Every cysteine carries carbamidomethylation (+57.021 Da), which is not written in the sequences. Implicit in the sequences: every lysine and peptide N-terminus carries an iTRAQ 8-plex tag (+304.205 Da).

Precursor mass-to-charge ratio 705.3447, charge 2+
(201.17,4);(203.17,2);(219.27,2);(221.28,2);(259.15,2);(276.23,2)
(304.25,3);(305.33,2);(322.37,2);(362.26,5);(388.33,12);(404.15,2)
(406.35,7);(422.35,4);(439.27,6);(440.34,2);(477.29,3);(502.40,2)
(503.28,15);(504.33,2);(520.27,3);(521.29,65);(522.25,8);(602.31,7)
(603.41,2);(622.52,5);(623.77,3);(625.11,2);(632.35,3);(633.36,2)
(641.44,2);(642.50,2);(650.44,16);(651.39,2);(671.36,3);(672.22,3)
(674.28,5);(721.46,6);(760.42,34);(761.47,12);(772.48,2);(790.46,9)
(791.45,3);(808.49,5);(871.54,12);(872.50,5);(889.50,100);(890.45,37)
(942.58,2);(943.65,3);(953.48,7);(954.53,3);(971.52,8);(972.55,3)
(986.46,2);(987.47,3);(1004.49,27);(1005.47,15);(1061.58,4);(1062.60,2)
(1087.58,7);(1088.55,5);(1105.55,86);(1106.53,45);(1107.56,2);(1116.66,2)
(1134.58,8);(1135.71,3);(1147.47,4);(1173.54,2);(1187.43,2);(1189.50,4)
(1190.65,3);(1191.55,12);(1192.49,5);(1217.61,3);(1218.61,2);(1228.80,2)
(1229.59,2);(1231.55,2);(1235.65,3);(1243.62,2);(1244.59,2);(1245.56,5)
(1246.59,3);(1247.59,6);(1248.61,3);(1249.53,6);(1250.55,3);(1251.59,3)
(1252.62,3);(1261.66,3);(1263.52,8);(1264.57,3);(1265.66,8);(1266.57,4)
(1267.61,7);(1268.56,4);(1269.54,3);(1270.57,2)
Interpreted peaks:
* 276.23 = y2
* 439.27 = y3
* 602.31 = y4
* 760.42 = y6
* 889.50 = y7
* 1004.49 = y8
* 406.35 = b1
* 521.29 = b2
* 650.44 = b3
* 721.46 = b4
* 808.49 = b5
* 971.52 = b6
* 1134.58 = b7
* 1235.65 = b8
* 422.35 = y3-NH3
* 671.36 = y5-H2O
* 871.54 = y7-H2O
* 986.46 = y8-H2O
* 987.47 = y8-NH3
* 503.28 = b2-H2O
* 632.35 = b3-H2O
* 790.46 = b5-H2O
* 953.48 = b6-H2O
* 1116.66 = b7-H2O
* 1217.61 = b8-H2O
* 440.34 = y3 M+1
* 522.25 = b2 M+1
* 603.41 = y4 M+1
* 651.39 = b3 M+1
* 761.47 = y6 M+1
* 791.45 = b5-H2O M+1
* 890.45 = y7 M+1
* 954.53 = b6-H2O M+1
* 972.55 = b6 M+1
* 1005.47 = y8 M+1
* 1135.71 = b7 M+1
Peptide: TDEASYYTR
ID confidence: high, 99%
PTMs: only the fixed ones; Elemental formula: C54[13C]7H92N15[15N]O22; Matched intensity: 56%; Bonds covered: 8 of 8; Stretches of unproven order: none

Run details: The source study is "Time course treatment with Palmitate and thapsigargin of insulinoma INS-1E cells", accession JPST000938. Sample species: Rattus rattus. Sample conditions: material: INS-1E insulinoma cells; strain: INS-1E. Proteins were proteolysed with trypsin. Instrument = LTQ Orbitrap Velos; fragmentation = CID. MS2 resolution: low (0.5 m/z tolerance).